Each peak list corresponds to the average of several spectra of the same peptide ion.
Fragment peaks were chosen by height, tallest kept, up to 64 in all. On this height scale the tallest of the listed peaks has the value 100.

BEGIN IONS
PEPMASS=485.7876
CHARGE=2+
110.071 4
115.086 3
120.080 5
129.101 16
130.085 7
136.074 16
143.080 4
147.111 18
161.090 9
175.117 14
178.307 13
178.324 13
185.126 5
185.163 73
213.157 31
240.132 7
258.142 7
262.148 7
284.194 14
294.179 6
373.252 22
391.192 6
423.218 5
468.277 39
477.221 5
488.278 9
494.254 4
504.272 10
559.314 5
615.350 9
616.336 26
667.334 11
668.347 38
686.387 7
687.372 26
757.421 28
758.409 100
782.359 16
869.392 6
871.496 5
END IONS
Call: VIAAGAN[Deamidated]VVR (prob. 99%)
Modifications: deamidation on N7 | Molecular formula: C42H75N13O13 | Calculated monoisotopic mass: 969.5607 Da | Intensity explained: 52% | Protein: Pyruvate kinase II (pykA, P21599) | Location: 27-36 | Order not fixed by the main ion series: none
Matched peaks: {"y8": 758.409, "a2": 185.163, "b2": 213.157, "y6": 616.336, "y7": 687.372, "y3": 373.252, "y1": 175.117, "b3": 284.194, "y4": 488.278, "y5": 559.314, "internal-IA": 185.126, "y9": 871.496, "internal-AA": 143.080, "internal-AA-CO": 115.086}

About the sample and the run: The sample material stems from Escherichia coli. MS2 fragmentation method: HCD.